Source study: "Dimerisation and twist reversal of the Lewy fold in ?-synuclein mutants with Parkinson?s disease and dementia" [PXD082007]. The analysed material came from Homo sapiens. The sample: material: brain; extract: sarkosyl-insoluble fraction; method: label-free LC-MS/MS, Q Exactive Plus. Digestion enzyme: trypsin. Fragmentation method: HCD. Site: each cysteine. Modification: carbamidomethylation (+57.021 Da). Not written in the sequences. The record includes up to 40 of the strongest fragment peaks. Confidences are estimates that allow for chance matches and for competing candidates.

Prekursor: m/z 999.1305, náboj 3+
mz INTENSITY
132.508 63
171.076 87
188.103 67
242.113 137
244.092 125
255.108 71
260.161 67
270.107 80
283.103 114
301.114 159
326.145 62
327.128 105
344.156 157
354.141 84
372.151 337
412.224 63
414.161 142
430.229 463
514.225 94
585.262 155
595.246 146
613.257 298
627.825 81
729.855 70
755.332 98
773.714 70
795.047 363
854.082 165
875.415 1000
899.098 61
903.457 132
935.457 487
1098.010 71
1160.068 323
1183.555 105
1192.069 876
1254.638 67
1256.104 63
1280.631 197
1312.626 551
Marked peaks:
y2+ +P[Oxidation]K 260.161
y4+ +P[Oxidation]G 430.229
y13+ 1254.638
y13++ 627.825
y15++ +GM[Oxidation] 729.855
y19++ 935.457
y25++ 1192.069
y27++ +GA 1256.104
y28++ +P[Oxidation] 1312.626
b3+ +GDA 244.092
b4+ +G 301.114
b5+ +A 372.151
b8+ +P[Oxidation]GA 613.257
y19-CH4SO++ 903.457
y25-CH4SO++ 1160.068
y25-NH3++ 1183.555
b4-H2O+ 283.103
b5-H2O+ 354.141
b8-H2O+ 595.246
a5+ 344.156
a8+ 585.262
internal P[Oxidation]G 171.076
internal GAP[Oxidation] 242.113
internal P[Oxidation]GSQGA 514.225
Peptide call: GDAGAP[Oxidation]GAP[Oxidation]GSQGAP[Oxidation]GLQGM[Oxidation]P[Oxidation]GERGAAGLP[Oxidation]GP[Oxidation]K
P(correct): 0.40